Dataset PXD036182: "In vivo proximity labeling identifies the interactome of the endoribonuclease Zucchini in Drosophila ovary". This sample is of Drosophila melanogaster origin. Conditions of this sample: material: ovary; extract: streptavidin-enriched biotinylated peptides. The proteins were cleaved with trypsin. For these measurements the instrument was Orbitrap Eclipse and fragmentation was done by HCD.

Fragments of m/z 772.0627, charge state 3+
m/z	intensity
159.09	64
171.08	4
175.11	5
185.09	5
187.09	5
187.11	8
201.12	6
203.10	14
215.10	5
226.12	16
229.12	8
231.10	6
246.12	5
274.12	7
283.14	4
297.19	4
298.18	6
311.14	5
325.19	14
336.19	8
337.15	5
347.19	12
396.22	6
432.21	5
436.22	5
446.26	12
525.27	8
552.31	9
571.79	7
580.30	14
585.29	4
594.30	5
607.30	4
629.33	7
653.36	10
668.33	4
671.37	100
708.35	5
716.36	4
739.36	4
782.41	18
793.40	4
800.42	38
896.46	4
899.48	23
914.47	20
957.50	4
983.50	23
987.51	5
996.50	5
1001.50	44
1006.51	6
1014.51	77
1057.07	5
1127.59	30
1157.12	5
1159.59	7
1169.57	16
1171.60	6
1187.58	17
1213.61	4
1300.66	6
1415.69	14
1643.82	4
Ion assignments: y(3) +AEK (347.19) | y(4) +V (446.26) | y(6) +PQ (671.37) | y(6)++ (336.19) | y(8) +VE (899.48) | y(9) +D (1014.51) | y(10) +L (1127.59) | b(2) +TT (203.10) | b(5) +LVH (552.31) | b(6) +T (653.36) | b(8) +FN (914.47) | b(9) +S (1001.50) | b(10) +W (1187.58) | b(10)++ (594.30) | b(11) +L (1300.66) | b(12) +D (1415.69) | b(12)++ (708.35) | b(14) +VE (1643.82) | y(9)-H2O (996.50) | b(2)-H2O (185.09) | b(3)-H2O (298.18) | b(8)-H2O (896.46) | b(9)-H2O (983.50) | b(10)-H2O (1169.57) | b(10)-H2O++ (585.29) | a(2) (175.11) | a(10) (1159.59) | DV-CO internal (187.11) | LD-CO internal (201.12) | DV internal (215.10) | PQ internal (226.12) | LD internal (229.12) | SW-CO internal (246.12) | SW internal (274.12) | PQV internal (325.19) | PQVA internal (396.22) | PQVAE internal (525.27) | Imm-W (159.09)
Ranked matches:
  TTLVHTFNSWLDVEPQVAEK, 0.99
PTMs: none | Calculated monoisotopic mass: 2313.1641 Da | Precursor mass error: +0.9 ppm | Matched intensity: 77% | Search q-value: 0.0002 | Protein: Alcohol dehydrogenase (Q29QY4) | Residues: 141-160 | Organism: Drosophila melanogaster | Stretches of unproven order: L3-H5, F7-N8, V13-E14, P15-Q16, A18-K20